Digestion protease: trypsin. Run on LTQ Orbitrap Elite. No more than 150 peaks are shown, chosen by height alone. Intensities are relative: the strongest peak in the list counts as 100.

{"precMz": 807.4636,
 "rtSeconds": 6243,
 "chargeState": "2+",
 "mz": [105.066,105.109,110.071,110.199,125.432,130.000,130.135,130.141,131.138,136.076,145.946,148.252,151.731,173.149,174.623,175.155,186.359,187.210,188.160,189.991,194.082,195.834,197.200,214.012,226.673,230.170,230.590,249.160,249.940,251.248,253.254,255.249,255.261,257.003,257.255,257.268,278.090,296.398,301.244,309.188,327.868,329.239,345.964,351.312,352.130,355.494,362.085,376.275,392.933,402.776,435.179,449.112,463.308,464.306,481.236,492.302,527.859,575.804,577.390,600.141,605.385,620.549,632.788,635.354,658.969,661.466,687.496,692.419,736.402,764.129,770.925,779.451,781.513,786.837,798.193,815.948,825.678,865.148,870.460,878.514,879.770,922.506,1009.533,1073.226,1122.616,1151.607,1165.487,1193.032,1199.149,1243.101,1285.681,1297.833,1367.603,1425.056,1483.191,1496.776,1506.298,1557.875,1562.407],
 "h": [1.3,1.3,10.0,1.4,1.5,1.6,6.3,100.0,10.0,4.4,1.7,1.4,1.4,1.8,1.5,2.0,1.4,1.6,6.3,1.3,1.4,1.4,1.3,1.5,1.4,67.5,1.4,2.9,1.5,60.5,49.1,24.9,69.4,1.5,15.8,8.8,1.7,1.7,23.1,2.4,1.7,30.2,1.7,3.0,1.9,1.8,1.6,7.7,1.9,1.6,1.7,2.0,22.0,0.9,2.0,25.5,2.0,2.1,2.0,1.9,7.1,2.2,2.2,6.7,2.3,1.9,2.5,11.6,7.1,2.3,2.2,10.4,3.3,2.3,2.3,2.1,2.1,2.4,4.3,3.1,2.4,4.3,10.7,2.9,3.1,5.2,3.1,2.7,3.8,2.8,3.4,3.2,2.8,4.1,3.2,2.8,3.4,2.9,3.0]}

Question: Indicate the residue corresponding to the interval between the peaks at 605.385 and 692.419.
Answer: Difference 87.034, in line with serine (S) (residue mass 87.032).

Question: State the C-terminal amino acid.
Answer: K, that is, lysine.

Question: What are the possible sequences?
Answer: {"[TMT6plex]-VYISSVTGN[Deamidated]SK[TMT6plex]": "95%"}

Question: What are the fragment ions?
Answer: 376.275 [y1]; 463.308 [y2]; 635.354 [y4]; 736.402 [y5]; 922.506 [y7]; 1009.533 [y8]; 1122.616 [y9]; 1285.681 [y10]; 329.239 [b1]; 492.302 [b2]; 605.385 [b3]; 692.419 [b4]; 779.451 [b5]; 878.514 [b6]; 1151.607 [b9]; 301.244 [a1]; 577.390 [a3]; 136.076 [imm Y]; 230.170 [tag ion]; 130.135 [reporter ion]; 130.141 [reporter ion]; 131.138 [reporter ion]

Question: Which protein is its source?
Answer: SH3 domain-binding glutamic acid-rich protein (MGAL_10B067948, A0A8B6E8T3), residues 5 to 15.